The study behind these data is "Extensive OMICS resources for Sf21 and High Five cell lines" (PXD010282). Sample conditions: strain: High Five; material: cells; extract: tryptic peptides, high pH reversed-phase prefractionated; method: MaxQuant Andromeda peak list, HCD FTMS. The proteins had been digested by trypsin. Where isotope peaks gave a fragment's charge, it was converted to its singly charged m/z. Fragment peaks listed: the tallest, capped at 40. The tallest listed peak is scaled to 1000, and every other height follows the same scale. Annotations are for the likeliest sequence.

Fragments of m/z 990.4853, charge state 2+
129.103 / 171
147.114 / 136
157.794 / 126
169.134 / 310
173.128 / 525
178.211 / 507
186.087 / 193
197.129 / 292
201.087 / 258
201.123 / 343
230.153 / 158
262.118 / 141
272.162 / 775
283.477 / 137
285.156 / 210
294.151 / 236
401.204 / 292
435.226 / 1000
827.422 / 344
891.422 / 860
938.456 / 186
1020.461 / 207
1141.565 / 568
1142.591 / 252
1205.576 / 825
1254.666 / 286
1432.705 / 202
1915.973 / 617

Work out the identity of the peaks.
- 129.103: y1-H2O+
- 147.114: y1+
- 173.128: a2+
- 201.087: int(AE)
- 201.123: b2+
- 230.153: y2-CH4SO+
- 262.118: int(FN)
- 272.162: b3+
- 285.156: int(NLG)
- 294.151: y2+
- 401.204: b4+
- 827.422: y7-CH4SO+
- 891.422: y7+
- 938.456: y16-NH3++
- 1020.461: y8+
- 1205.576: y10+
- 1254.666: y11-CH4SO+
- 1432.705: y12+

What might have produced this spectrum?
SLAEFNLGKEPELEEM[Oxidation]K
Est. probability: 99%

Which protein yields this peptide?
Vacuolar protein sorting-associated protein 37C (LOC113494446, A0A7E5VJW1, Trichoplusia ni), residues 57 to 73.

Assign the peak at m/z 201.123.
m/z 201.123 is due to b2+, that is, the first 2 residues (SL), charge 1+.

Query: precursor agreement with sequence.
That is an error of +0.1 ppm, since the calculated m/z is 990.4852.

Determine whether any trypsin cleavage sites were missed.
Missed cleavages: 1; C-terminal to K9.